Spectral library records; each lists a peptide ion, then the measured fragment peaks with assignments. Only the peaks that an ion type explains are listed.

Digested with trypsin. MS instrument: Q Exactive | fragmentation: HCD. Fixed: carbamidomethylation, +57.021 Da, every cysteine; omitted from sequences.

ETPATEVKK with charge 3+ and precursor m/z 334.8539
(70.0659,100) "imm P"
(72.0815,16) "imm V"
(74.0608,29) "y1++"
(84.0450,18) "imm E-H2O"
(84.0814,51) "imm K-NH3"
(102.0554,13) "a1"
(129.1022,80) "y1-H2O"
(130.0863,42) "y1-NH3"
(147.1126,78) "y1"
(187.6417,13) "y3++"
(203.1019,14) "a2"
(213.0866,23) "b2-H2O"
(231.0943,9) "b2"
(258.1573,22) "y7+++"
(275.2077,11) "y2"
(302.6870,7) "y5++"
(338.2053,12) "y6++"
(374.2755,9) "y3"
(377.7278,12) "y7-H2O++"
(386.7314,54) "y7++"
(399.1863,14) "b4"
(604.3652,18) "y5"
(675.4047,20) "y6"
Certainty: secure